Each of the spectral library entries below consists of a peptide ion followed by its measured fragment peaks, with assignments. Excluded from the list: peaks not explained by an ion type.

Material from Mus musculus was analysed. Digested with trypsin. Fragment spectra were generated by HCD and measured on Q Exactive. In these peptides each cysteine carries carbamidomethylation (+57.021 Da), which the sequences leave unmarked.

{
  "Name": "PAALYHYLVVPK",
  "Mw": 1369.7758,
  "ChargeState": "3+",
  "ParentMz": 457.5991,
  "x": [101.107, 110.072, 129.102, 130.086, 136.075, 141.102, 147.113, 169.097, 226.154, 240.135, 244.165, 327.175, 353.217, 408.704, 465.247, 653.342],
  "intensity": [10, 54, 37, 16, 58, 30, 42, 21, 24, 16, 100, 23, 17, 17, 16, 17],
  "ion": ["Imm-K", "Imm-H", "y1-H2O", "y1-NH3", "Imm-Y", "a2", "y1", "b2", "y2-H2O", "b3", "y2", "b6²⁺", "b4", "b7²⁺", "b8²⁺", "b6"]
}
Chance of being right: 0.99